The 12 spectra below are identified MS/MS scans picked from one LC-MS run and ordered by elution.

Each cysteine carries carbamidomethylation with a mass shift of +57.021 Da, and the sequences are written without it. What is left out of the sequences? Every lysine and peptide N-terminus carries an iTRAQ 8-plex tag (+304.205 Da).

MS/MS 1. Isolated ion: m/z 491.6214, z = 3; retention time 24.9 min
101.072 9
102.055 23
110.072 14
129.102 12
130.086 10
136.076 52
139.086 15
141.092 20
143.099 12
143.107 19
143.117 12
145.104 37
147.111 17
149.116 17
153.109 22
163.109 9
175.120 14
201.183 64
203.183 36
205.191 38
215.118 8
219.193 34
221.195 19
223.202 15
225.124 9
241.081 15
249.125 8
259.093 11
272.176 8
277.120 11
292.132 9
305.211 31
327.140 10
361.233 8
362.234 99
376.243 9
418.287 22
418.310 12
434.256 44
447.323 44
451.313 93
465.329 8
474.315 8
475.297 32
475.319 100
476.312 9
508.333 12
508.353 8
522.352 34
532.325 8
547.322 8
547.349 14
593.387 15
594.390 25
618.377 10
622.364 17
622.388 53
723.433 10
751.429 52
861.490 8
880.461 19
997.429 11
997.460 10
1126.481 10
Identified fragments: 451.313 is y1, 522.352 is y2, 593.387 is y3, 362.234 is b1, 475.319 is b2, 622.388 is b3, 751.429 is b4, 880.461 is b5, 547.322 is y7-H2O++, 447.323 is a2, 594.390 is a3, 723.433 is a4, 102.055 is imm(E), 305.211 is tag ion
Peptide: GLFEEAAK, probability 99%
Molecular formula: C53[13C]14H109N15[15N]2O19
Theoretical neutral mass: 1471.8496 Da
Backbone bonds with an ion: 7 of 7
Residues whose order the peaks leave open: none

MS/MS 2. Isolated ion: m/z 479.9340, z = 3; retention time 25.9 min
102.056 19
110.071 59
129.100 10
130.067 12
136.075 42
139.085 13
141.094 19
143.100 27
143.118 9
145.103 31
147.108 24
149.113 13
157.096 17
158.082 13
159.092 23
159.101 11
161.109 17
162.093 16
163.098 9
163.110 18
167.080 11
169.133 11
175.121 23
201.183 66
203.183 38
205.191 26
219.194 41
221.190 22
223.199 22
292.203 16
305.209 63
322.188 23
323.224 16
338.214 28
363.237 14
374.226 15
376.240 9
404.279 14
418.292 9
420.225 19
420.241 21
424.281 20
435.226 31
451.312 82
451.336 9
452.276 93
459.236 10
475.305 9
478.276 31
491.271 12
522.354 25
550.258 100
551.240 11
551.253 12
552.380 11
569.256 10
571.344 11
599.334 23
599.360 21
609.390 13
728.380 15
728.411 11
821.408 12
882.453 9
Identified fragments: 451.312 is y1, 522.354 is y2, 609.390 is y3, 420.241 is y5++, 452.276 is b1, 424.281 is a1, 102.056 is imm(E), 305.209 is tag ion
Peptide: FM[Oxidation]ETSAK, probability 98%
Molecular formula: C49[13C]14H104N14[15N]2O19S
Theoretical neutral mass: 1436.7795 Da
Backbone bonds with an ion: 5 of 6
Residues whose order the peaks leave open: E3-T4

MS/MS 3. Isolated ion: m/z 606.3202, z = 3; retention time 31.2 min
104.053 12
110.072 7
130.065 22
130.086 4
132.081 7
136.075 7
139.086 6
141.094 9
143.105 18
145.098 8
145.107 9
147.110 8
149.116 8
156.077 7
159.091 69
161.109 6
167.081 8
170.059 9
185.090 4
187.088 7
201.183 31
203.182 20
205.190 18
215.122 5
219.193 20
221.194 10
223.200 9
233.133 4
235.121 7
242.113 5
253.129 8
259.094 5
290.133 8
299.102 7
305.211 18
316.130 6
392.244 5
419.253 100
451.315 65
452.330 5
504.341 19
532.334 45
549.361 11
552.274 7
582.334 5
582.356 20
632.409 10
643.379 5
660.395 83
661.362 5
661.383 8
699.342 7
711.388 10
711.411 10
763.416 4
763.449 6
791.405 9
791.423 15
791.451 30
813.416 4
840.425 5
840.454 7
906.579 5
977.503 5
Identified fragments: 451.315 is y1, 582.356 is y2, 711.411 is y3, 840.454 is y4, 419.253 is b1, 532.334 is b2, 660.395 is b3, 791.451 is b4, 977.503 is b5, 643.379 is b3-NH3, 504.341 is a2, 632.409 is a3, 316.130 is internal-WE, 104.053 is imm(M), 159.091 is imm(W), 305.211 is tag ion
Peptide: NLQMWEEMK, probability 99%
Molecular formula: C66[13C]14H129N19[15N]2O22S2
Theoretical neutral mass: 1815.9473 Da
Backbone bonds with an ion: 8 of 8
Residues whose order the peaks leave open: none

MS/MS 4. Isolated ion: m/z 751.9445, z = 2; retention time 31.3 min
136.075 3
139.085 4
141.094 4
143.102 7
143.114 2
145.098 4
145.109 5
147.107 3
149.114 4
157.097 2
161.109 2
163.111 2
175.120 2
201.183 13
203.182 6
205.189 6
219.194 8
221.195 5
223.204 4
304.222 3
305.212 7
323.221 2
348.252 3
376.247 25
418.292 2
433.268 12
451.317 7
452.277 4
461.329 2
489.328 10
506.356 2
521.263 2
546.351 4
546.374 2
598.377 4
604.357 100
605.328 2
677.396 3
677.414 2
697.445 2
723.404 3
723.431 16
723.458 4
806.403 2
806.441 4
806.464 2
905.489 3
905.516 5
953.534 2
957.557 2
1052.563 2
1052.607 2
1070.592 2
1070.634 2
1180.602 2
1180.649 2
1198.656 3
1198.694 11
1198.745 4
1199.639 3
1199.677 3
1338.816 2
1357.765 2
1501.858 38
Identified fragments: 451.317 is y1, 598.377 is y2, 697.445 is y3, 1070.634 is y6, 433.268 is b1, 546.351 is b2, 677.396 is b3, 806.441 is b4, 905.516 is b5, 1052.563 is b6, 1052.607 is y6-H2O, 305.212 is tag ion
Peptide: QLMEVFK, probability 90%
Molecular formula: C55[13C]14H115N15[15N]2O17S
Theoretical neutral mass: 1501.8788 Da
Backbone bonds with an ion: 6 of 6
Residues whose order the peaks leave open: none

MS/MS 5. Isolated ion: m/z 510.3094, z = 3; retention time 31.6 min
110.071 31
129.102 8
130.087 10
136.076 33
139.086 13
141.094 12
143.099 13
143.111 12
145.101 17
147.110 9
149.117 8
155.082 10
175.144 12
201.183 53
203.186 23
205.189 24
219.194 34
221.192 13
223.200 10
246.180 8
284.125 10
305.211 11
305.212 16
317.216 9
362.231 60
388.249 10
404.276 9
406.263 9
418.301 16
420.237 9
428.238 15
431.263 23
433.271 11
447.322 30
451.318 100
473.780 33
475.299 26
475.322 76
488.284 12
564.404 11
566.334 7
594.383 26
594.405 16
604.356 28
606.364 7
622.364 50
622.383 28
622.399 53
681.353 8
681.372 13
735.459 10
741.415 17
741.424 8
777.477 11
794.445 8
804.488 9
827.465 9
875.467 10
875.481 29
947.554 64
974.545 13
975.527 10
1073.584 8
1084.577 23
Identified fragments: 451.318 is y1, 566.334 is y2, 681.372 is y3, 794.445 is y4, 362.231 is b1, 475.322 is b2, 622.383 is b3, 735.459 is b4, 447.322 is a2, 594.383 is a3, 305.211 is tag ion
Peptide: GLFIIDDK, probability 99%
Molecular formula: C57[13C]14H117N15[15N]2O19
Theoretical neutral mass: 1527.9122 Da
Backbone bonds with an ion: 7 of 7
Residues whose order the peaks leave open: none

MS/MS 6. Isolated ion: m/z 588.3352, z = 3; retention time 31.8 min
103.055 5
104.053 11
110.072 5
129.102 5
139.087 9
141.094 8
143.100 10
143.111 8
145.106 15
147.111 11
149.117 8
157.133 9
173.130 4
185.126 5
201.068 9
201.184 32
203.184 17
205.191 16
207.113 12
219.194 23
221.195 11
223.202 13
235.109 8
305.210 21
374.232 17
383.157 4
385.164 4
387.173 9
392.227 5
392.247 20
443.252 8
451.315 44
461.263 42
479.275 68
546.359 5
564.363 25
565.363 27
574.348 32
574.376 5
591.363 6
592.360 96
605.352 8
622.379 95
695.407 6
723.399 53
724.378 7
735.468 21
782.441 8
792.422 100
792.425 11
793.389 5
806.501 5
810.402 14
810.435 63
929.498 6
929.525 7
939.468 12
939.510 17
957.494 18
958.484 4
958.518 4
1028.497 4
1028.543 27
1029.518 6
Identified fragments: 451.315 is y1, 565.363 is y2, 622.379 is y3, 735.468 is y4, 806.501 is y5, 392.247 is b1, 479.275 is b2, 592.360 is b3, 723.399 is b4, 810.435 is b5, 957.494 is b6, 1028.543 is b7, 605.352 is y3-NH3, 461.263 is b2-H2O, 574.348 is b3-H2O, 792.422 is b5-H2O, 564.363 is a3, 695.407 is a4, 782.441 is a5, 929.498 is a6, 157.133 is internal-AI-CO, 185.126 is internal-AI, 207.113 is internal-SF-CO, 235.109 is internal-SF, 104.053 is imm(M), 305.210 is tag ion
Peptide: SSIMSFAIGNK, probability 99%
Molecular formula: C64[13C]14H131N19[15N]2O22S
Theoretical neutral mass: 1761.9909 Da
Backbone bonds with an ion: 10 of 10
Residues whose order the peaks leave open: none

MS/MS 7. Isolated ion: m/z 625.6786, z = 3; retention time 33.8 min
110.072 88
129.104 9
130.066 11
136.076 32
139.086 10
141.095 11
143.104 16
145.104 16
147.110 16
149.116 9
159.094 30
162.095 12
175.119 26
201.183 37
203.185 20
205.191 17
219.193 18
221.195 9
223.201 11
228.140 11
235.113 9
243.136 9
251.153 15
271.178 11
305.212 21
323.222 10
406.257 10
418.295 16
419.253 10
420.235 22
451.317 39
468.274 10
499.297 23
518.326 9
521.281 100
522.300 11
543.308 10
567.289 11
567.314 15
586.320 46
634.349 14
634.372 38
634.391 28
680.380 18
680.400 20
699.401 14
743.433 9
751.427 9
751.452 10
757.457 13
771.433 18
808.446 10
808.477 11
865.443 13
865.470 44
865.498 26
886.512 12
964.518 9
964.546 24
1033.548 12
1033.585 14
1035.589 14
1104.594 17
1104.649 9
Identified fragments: 175.119 is y1, 757.457 is y6, 886.512 is y7, 1033.585 is y8, 1104.594 is y9, 406.257 is b1, 521.281 is b2, 634.372 is b3, 771.433 is b4, 271.178 is y2-NH3, 743.433 is a4, 110.072 is imm(H), 305.212 is tag ion
Peptide: TDLHAFENLEIIR, probability 99%
Molecular formula: C77[13C]7H135N22[15N]O25
Theoretical neutral mass: 1874.0205 Da
Backbone bonds with an ion: 8 of 12
Residues whose order the peaks leave open: N8-I12

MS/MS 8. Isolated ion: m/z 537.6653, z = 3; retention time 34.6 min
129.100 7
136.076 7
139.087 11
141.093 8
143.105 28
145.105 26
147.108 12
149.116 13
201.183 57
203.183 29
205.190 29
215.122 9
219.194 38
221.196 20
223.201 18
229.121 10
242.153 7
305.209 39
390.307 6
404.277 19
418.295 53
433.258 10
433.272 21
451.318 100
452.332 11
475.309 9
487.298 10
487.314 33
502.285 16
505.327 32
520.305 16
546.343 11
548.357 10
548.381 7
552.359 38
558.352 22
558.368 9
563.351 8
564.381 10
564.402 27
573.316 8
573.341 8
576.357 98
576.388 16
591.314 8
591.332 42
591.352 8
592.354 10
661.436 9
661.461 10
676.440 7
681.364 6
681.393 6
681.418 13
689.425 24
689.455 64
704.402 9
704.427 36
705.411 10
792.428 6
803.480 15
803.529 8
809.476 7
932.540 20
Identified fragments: 451.318 is y1, 552.359 is y2, 681.418 is y3, 809.476 is y4, 418.295 is b1, 505.327 is b2, 576.357 is b3, 689.455 is b4, 792.428 is y4-NH3, 487.314 is b2-H2O, 558.352 is b3-H2O, 390.307 is a1, 548.381 is a3, 305.209 is tag ion
Peptide: LSALLQETK, probability 99%
Molecular formula: C58[13C]14H127N17[15N]2O21
Theoretical neutral mass: 1609.9864 Da
Backbone bonds with an ion: 8 of 8
Residues whose order the peaks leave open: none

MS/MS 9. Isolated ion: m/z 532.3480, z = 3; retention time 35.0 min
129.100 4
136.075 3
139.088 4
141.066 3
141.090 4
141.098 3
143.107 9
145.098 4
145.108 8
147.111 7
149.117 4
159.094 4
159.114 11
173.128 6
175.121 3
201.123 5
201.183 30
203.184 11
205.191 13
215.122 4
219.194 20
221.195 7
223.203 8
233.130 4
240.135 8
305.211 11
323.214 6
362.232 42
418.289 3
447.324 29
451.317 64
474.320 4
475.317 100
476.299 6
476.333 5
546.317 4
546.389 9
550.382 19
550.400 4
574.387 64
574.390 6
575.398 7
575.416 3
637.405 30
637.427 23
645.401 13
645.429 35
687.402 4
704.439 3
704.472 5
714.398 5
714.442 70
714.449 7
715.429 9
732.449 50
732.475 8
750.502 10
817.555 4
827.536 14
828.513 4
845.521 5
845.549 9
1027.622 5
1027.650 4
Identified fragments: 451.317 is y1, 550.382 is y2, 637.427 is y3, 750.502 is y4, 362.232 is b1, 475.317 is b2, 574.387 is b3, 645.429 is b4, 732.449 is b5, 845.549 is b6, 714.442 is b5-H2O, 827.536 is b6-H2O, 1027.650 is b8-H2O, 447.324 is a2, 546.389 is a3, 173.128 is internal-SL-CO, 201.123 is internal-SL, 305.211 is tag ion
Peptide: GLVASLISVK, probability 99%
Molecular formula: C59[13C]14H131N17[15N]2O19
Theoretical neutral mass: 1594.0279 Da
Backbone bonds with an ion: 9 of 9
Residues whose order the peaks leave open: none

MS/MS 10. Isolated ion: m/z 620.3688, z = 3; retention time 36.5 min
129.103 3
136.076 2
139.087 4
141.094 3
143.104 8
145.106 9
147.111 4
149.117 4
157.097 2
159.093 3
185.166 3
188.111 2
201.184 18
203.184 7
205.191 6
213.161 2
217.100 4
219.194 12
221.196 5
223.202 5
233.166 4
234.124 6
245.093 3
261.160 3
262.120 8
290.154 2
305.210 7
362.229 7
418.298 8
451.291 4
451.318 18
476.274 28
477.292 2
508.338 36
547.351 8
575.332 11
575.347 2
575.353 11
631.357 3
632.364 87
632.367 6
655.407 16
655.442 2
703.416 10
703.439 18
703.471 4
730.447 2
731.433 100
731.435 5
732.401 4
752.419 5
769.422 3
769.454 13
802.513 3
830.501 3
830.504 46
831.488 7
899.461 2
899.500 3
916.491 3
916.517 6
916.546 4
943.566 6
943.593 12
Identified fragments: 451.318 is y1, 508.338 is y2, 655.407 is y3, 769.454 is y4, 916.517 is y5, 362.229 is b1, 476.274 is b2, 575.347 is b3, 632.367 is b4, 731.435 is b5, 830.504 is b6, 943.593 is b7, 752.419 is y4-NH3, 899.500 is y5-NH3, 547.351 is a3, 703.439 is a5, 802.513 is a6, 305.210 is tag ion
Peptide: GNVGVVLFNFGK, probability 99%
Molecular formula: C73[13C]14H139N21[15N]2O21
Theoretical neutral mass: 1858.0926 Da
Backbone bonds with an ion: 11 of 11
Residues whose order the peaks leave open: none

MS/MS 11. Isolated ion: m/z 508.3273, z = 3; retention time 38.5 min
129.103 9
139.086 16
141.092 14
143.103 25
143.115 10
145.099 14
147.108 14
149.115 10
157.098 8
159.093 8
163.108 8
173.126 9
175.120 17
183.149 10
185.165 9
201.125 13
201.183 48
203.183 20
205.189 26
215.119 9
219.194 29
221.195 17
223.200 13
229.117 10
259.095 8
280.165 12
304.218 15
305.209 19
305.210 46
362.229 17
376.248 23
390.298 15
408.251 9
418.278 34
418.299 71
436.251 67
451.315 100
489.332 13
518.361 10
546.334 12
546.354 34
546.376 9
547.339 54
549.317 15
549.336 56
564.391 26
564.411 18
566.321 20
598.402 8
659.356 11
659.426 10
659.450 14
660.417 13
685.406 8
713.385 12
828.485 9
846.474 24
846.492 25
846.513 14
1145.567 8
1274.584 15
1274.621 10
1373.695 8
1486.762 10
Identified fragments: 451.315 is y1, 564.411 is y2, 418.299 is b1, 547.339 is b2, 660.417 is b3, 846.492 is b5, 846.513 is y5-NH3, 828.485 is b5-H2O, 390.298 is a1
Peptide: LELADLLK, probability 98%
Molecular formula: C56[13C]14H123N15[15N]2O19
Theoretical neutral mass: 1521.9592 Da
Backbone bonds with an ion: 6 of 7
Residues whose order the peaks leave open: A4-D5

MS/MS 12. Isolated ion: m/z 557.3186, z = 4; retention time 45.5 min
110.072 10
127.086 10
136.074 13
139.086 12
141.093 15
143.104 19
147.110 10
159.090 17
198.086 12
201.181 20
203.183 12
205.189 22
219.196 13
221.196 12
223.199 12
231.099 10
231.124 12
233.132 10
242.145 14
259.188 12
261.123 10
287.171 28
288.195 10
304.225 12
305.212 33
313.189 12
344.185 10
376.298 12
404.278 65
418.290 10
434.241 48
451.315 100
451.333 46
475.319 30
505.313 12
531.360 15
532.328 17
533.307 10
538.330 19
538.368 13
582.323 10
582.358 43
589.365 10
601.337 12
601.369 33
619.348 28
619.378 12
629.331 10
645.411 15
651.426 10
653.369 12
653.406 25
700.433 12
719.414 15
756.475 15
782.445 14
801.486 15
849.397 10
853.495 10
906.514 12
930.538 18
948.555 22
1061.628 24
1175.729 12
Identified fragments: 451.315 is y1, 582.358 is y2, 653.406 is y3, 782.445 is y4, 404.278 is b1, 475.319 is b2, 619.378 is b4, 1061.628 is b8, 906.514 is y6-H2O, 601.369 is b4-H2O, 700.433 is b5-H2O, 801.486 is b6-H2O, 930.538 is b7-H2O, 313.189 is internal-IQA, 344.185 is internal-TEL, 305.212 is tag ion
Peptide: VAGSVTELIQAAEAMK, probability 99%
Molecular formula: C83[13C]14H168N24[15N]2O30S
Theoretical neutral mass: 2225.2551 Da
Backbone bonds with an ion: 8 of 15
Residues whose order the peaks leave open: G3-S4, V5-L8, I9-A12

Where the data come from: The sample originates from Felis catus. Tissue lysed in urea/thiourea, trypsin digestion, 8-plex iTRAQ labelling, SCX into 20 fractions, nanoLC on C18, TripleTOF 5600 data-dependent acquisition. Experimental condition: time: 7 days post-infection. Cleaved with trypsin. Mass spectrometer: TripleTOF 5600.